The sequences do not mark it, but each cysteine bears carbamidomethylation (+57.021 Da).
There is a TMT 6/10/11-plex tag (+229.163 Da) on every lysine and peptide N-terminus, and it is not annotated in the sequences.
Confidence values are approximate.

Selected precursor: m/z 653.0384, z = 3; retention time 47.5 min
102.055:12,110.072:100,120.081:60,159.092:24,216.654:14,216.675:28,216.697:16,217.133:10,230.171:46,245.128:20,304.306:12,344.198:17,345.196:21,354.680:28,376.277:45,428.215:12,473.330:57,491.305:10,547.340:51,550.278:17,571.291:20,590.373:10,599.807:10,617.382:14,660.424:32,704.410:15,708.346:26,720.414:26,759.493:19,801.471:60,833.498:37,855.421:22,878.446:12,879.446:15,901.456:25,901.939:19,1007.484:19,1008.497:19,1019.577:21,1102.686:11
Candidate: DPEHFPFVVLGNK (high)
PTMs: only the fixed ones
Elemental formula: C87[13C]8H143N19[15N]2O23
Calculated mass: 1956.0875 Da
Share of listed intensity explained: 56%
Cleavages seen: 9 of 12
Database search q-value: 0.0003
Organism: Rattus norvegicus
Observed mass: 1956.093 Da
Fragment annotation: 102.055: E immonium, 110.072: H immonium, 120.081: F immonium, 217.133: int FP-CO, 230.171: cleaved tag, 245.128: int FP, 344.198: int PFV, 345.196: b1, 354.680: b4^2+, 376.277: y1, 428.215: b5^2+, 547.340: y3, 550.278: b7^2+, 571.291: b3, 599.807: b8^2+, 660.424: y4, 708.346: b4, 759.493: y5, 855.421: b5, 1102.686: y8

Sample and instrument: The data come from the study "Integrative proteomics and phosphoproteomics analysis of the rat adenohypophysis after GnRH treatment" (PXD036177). The specimen is from Rattus norvegicus. Recorded for this sample: material: adenohypophysis; multiplexed conditions: negative control and GnRH (gonadorelin) treated. Protease: trypsin. Fragment spectra were generated by HCD and measured on Q Exactive HF.